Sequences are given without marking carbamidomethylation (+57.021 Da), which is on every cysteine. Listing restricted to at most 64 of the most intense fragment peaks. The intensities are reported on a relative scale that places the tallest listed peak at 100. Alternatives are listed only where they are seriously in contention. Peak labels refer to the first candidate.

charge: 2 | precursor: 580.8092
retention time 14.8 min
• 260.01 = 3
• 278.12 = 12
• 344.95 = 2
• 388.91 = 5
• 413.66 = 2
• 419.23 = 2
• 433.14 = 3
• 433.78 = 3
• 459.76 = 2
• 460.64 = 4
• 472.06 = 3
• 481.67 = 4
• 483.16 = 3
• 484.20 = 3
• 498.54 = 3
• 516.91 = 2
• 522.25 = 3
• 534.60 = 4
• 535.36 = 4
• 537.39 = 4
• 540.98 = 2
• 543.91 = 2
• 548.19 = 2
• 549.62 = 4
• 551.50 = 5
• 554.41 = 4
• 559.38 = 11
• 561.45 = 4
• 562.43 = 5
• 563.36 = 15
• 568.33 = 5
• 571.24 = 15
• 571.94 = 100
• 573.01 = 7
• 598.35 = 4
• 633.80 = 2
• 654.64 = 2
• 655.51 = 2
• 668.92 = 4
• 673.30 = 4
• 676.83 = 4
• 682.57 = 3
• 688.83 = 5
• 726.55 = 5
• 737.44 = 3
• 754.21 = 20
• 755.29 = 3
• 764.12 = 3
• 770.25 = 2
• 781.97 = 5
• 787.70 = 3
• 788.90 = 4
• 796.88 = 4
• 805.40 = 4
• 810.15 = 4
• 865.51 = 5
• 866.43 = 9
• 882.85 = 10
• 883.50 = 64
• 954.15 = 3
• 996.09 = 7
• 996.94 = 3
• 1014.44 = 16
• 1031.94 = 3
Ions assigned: 278.12 [y2], 563.36 [y5], 598.35 [b5], 883.50 [b8], 1014.44 [b9], 737.44 [b7-NH3], 865.51 [b8-H2O], 866.43 [b8-NH3], 571.94 [prec-H2O^2]
Interpretation: QLREAGVEMK
Probability correct: 99%
Not ruled out: none close
Mods: none
Molecular formula: C48H85N15O16S
Calculated mass: 1159.6019 Da
Precursor mass error: +1.6 ppm
Protein match: Large ribosomal subunit protein uL10 (rplJ, A0A2T5IJD6)
Position in protein: 45-54
Taxon: Trichococcus patagoniensis

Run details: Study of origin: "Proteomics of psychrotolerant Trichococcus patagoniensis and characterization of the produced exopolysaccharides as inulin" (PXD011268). Derived from Trichococcus patagoniensis. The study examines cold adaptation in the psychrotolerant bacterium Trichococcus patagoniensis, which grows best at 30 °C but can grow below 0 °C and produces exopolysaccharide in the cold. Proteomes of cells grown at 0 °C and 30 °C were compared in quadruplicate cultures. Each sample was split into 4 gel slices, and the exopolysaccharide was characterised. Sample details: strain: DSM 18806T; material: cells; treatment: growth at 30 °C; extract: French press lysate, in-gel tryptic digest; fraction: gel slice d. Enzymatic digestion was performed using trypsin. How were the spectra acquired? On LTQ Orbitrap, using CID. Fragment tolerance: 0.5 m/z.